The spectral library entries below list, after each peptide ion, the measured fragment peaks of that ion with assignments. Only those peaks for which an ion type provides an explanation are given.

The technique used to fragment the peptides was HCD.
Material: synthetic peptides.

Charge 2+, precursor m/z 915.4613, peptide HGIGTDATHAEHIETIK
110.071 | 7 imm(H)
195.087 | 15 b2
290.161 | 9 b3-H2O
308.172 | 16 b3
361.245 | 11 y3
466.237 | 8 b5
490.292 | 14 y4
581.271 | 20 b6
603.375 | 8 y5
614.278 | 10 b12^2+
652.300 | 6 b7
670.815 | 7 b13^2+
735.349 | 18 b14^2+
740.426 | 14 y6
753.356 | 9 b8
776.859 | 39 b15-H2O^2+
785.864 | 27 b15^2+
818.422 | 16 y15^2+
833.402 | 31 b16-H2O^2+
842.415 | 28 b16^2+
846.931 | 42 y16^2+
906.452 | 72 prec-H2O^2+
906.957 | 100 prec-NH3^2+
940.524 | 8 y8
961.442 | 6 b10
1077.572 | 6 y9
1090.494 | 8 b11
1178.612 | 7 y10
1249.667 | 16 y11
1340.648 | 7 b13
1522.759 | 10 y14
1523.753 | 14 y14 13C
Estimated confidence: very strong, 99%

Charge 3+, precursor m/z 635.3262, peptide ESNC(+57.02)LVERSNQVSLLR
133.043 | 4 imm(C(cam))
175.119 | 10 y1
189.086 | 4 a2
199.071 | 6 b2-H2O
201.123 | 4 internal SL
217.081 | 4 b2
313.114 | 12 b3-H2O
330.141 | 12 internal SNQ
473.143 | 17 b4-H2O
488.319 | 29 y4
525.286 | 5 y13^3+
536.815 | 22 y9^2+
586.234 | 6 b5-H2O
587.392 | 18 y5
592.329 | 5 y10-H2O^2+
592.826 | 12 y10-NH3^2+
601.337 | 68 y10^2+
642.359 | 19 y11-NH3^2+
650.871 | 100 y11^2+
698.904 | 9 y12-NH3^2+
707.412 | 73 y12^2+
715.451 | 4 y6
778.908 | 6 y13-NH3^2+
787.429 | 37 y13^2+
844.451 | 29 y14^2+
887.961 | 10 y15^2+
Estimated confidence: very strong, 99%

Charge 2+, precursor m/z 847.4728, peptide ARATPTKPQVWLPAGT
141.102 | 3 internal PA-CO
169.097 | 12 internal PA
226.119 | 9 internal PQ
228.145 | 3 b2
325.186 | 6 internal PQV
327.165 | 8 y4-H2O
345.177 | 100 y4
400.230 | 16 b4
458.261 | 16 y5
511.266 | 4 internal PQVW
598.334 | 6 b6
618.846 | 13 b11^2+
624.352 | 11 internal PQVWL
644.343 | 3 y6
666.388 | 8 b12-H2O^2+
666.881 | 11 b12-NH3^2+
675.388 | 74 b12^2+
723.913 | 9 b13^2+
726.426 | 33 b7
759.432 | 15 b14^2+
787.946 | 12 b15^2+
838.476 | 14 prec-H2O^2+
951.541 | 7 b9
968.519 | 11 y9
1022.608 | 3 a10
1050.606 | 12 b10
1236.689 | 13 b11
1321.779 | 10 a12
1349.770 | 70 b12
Estimated confidence: very strong, 99%

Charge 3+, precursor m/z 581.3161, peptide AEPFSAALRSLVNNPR
120.081 | 7 imm(F)
173.092 | 15 a2
185.164 | 2 internal LV-CO
201.087 | 11 b2
201.122 | 1 internal SL
213.160 | 1 internal LV
217.133 | 12 internal PF-CO
245.128 | 7 internal PF
332.160 | 2 internal PFS
500.259 | 1 y4
514.623 | 100 y14^3+
534.823 | 2 y9^2+
570.337 | 5 y10^2+
599.328 | 1 y5
605.853 | 8 y11^2+
649.370 | 62 y12^2+
713.896 | 1 y13-H2O^2+
714.393 | 1 y13-NH3^2+
722.905 | 32 y13^2+
762.421 | 1 y14-H2O^2+
762.927 | 2 y14-NH3^2+
771.431 | 96 y14^2+
826.951 | 2 y15-H2O^2+
827.456 | 2 y15-H2O^2+ 13C
Estimated confidence: very strong, 99%

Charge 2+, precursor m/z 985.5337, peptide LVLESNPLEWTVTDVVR
175.119 | 10 y1
183.149 | 5 internal PL-CO
185.165 | 31 a2
202.083 | 3 internal SN
211.144 | 5 internal PL
213.160 | 56 b2
215.139 | 6 internal LE-CO
243.135 | 24 internal LE
274.188 | 6 y2
312.155 | 7 internal LES-H2O
313.115 | 4 internal ESN-H2O
326.244 | 15 b3
330.165 | 10 internal LES
331.125 | 3 internal ESN
340.186 | 10 internal PLE
342.202 | 8 internal VLE
373.255 | 19 y3
427.290 | 5 a4
429.235 | 3 internal VLES
444.208 | 6 internal LESN
455.287 | 9 b4
488.282 | 7 y4
524.313 | 4 b5-H2O
589.330 | 20 y5
638.346 | 4 b6-H2O
639.341 | 5 b6-NH3
648.853 | 3 y11-H2O^2+
656.361 | 5 b6
657.857 | 8 y11^2+
688.399 | 17 y6
789.447 | 35 y7
975.526 | 55 y8
1086.553 | 4 y9-H2O
1104.568 | 28 y9
1217.651 | 10 y10
1296.686 | 4 y11-H2O
1314.706 | 100 y11
1428.747 | 16 y12
1515.782 | 21 y13
1644.821 | 8 y14
1757.914 | 4 y15
1758.911 | 5 y15 13C
Estimated confidence: very strong, 99%

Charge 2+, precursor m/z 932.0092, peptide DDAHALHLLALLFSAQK
110.071 | 28 imm(H)
120.081 | 7 imm(F)
129.102 | 16 y1-H2O
130.086 | 6 y1-NH3
147.113 | 12 y1
200.102 | 5 internal AQ
209.104 | 12 internal AH
235.106 | 6 internal FS
257.160 | 21 y2-H2O
258.144 | 30 y2-NH3
275.171 | 24 y2
280.139 | 8 internal AHA
298.213 | 6 internal LLA
322.188 | 6 internal HAL
346.208 | 28 y3
411.162 | 24 a4
433.240 | 44 y4
435.270 | 7 internal ALHL
437.215 | 7 b8^2+
439.157 | 57 b4
482.199 | 17 a5
493.756 | 13 b9^2+
510.194 | 100 b5
529.274 | 70 b10^2+
580.308 | 35 y5
585.817 | 52 b11^2+
595.284 | 12 a6
623.278 | 63 b6
642.358 | 26 b12^2+
693.393 | 24 y6
715.890 | 7 b13^2+
732.341 | 15 a7
750.402 | 12 b14-H2O^2+
760.336 | 45 b7
781.466 | 13 y14^2+
781.968 | 14 y14^2+ 13C
806.480 | 17 y7
816.981 | 25 y15^2+
817.484 | 29 y15^2+ 13C
873.423 | 39 b8
877.513 | 25 y8
923.002 | 9 prec-H2O^2+
923.500 | 18 prec-NH3^2+
986.506 | 30 b9
990.599 | 28 y9
1057.543 | 38 b10
1103.680 | 27 y10
1170.625 | 36 b11
1240.742 | 48 y11
1283.710 | 22 b12
1353.834 | 22 y12
1424.861 | 16 y13
1430.784 | 12 b13
1499.812 | 6 b14-H2O
Estimated confidence: very strong, 99%